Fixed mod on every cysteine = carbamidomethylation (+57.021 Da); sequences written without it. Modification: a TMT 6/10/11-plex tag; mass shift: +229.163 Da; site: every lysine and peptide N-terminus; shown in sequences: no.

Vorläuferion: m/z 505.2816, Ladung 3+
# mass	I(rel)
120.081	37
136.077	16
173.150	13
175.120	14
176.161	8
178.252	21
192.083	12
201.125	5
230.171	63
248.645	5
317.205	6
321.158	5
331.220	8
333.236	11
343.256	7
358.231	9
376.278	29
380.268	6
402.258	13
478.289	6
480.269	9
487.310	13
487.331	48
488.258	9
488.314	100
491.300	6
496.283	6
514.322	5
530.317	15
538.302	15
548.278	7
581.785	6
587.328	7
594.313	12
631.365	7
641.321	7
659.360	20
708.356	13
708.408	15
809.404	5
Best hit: TAQEFGLSIYR
Confidence: 0.99
Modifications: only the fixed ones | Elemental formula: C66[13C]4H109N16[15N]O20 | Monoisotopic mass: 1512.8139 Da | Precursor mass error: +6.0 ppm | Intensity explained: 38% | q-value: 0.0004 | Protein: uroporphyrinogen-III C-methyltransferase (Dhaf_3353, B8G2M1)
Annotation: 175.120 is y1 | 538.302 is y4 | 708.408 is y6 | 331.220 is b1 | 402.258 is b2 | 530.317 is b3 | 659.360 is b4 | 321.158 is y2-NH3 | 548.278 is y9-NH3²⁺ | 631.365 is a4 | 120.081 is F immonium | 136.077 is Y immonium | 230.171 is whole tag

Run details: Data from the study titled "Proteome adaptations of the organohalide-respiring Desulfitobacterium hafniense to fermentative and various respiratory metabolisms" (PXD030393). Organism(s): Desulfitobacterium hafniense DCB-2. Conditions of this sample: strain: DCB-2; material: cells; extract: OFF-Gel peptide fraction; fraction: 07. For digestion, trypsin was used. The instrument was Orbitrap Fusion Lumos, and the fragmentation method was HCD.